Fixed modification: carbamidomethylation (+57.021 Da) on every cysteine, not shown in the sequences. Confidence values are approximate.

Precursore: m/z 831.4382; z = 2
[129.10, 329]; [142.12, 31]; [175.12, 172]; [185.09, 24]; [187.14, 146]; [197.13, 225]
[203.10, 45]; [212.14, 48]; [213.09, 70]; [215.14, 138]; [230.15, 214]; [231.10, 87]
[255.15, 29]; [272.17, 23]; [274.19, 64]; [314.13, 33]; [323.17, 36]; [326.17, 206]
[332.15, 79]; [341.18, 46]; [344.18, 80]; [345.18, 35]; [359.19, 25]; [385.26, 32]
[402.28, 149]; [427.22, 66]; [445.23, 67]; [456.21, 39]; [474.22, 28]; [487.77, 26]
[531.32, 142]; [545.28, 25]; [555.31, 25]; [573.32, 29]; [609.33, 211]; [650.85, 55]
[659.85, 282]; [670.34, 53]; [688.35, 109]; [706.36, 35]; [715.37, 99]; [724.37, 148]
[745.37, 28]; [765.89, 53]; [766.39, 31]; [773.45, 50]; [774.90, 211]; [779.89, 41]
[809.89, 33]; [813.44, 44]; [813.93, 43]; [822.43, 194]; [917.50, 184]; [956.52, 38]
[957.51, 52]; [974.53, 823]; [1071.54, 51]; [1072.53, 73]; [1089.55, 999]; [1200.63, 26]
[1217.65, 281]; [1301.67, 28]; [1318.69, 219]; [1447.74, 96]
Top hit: LTETKDGSGLEEKVR, probability 0.99
Modified residues: none; Molecular formula: C69H120N20O27; Calculated monoisotopic mass: 1660.8632 Da; Precursor mass error: -0.8 ppm; Explained intensity: 91%; Cleavages seen: 12 of 14; Protein's organism: Homo sapiens; Neutral mass: 1660.862 Da
Labelled peaks: {"y1": 175.12, "y2": 274.19, "y3": 402.28, "y4": 531.32, "y6": 773.45, "y8": 917.50, "y9": 974.53, "y9++": 487.77, "y10": 1089.55, "y10++": 545.28, "y11": 1217.65, "y11++": 609.33, "y12": 1318.69, "y12++": 659.85, "y13": 1447.74, "y13++": 724.37, "y14++": 774.90, "b2": 215.14, "b3": 344.18, "b4": 445.23, "b5": 573.32, "b6": 688.35, "b7": 745.37, "y3-NH3": 385.26, "y7-NH3": 813.44, "y9-H2O": 956.52, "y9-NH3": 957.51, "y10-H2O": 1071.54, "y10-NH3": 1072.53, "y11-NH3": 1200.63, "y12-NH3": 1301.67, "y12-H2O++": 650.85, "y13-H2O++": 715.37, "y14-H2O++": 765.89, "y14-NH3++": 766.39, "b2-H2O": 197.13, "b3-H2O": 326.17, "b4-H2O": 427.22, "b5-H2O": 555.31, "b6-H2O": 670.34, "a2": 187.14, "prec-H2O++": 822.43, "internal TE-CO": 203.10, "internal TK-H2O": 212.14, "internal TE-H2O": 213.09, "internal TK": 230.15, "internal TE": 231.10, "internal TET-H2O": 314.13, "internal TET": 332.15, "internal ETK-H2O": 341.18, "internal TKD": 345.18, "internal ETK": 359.19, "internal ETKD": 474.22}

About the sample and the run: The sample comes from Homo sapiens. Recorded for this sample: clinical group: histologically normal; time: fetal; material: ovary; extract: basic reversed-phase peptide fractionation; method: basic reversed-phase fractionation, LTQ Orbitrap Elite; fraction: 22. The proteins underwent trypsin digestion. Which fragmentation method? HCD.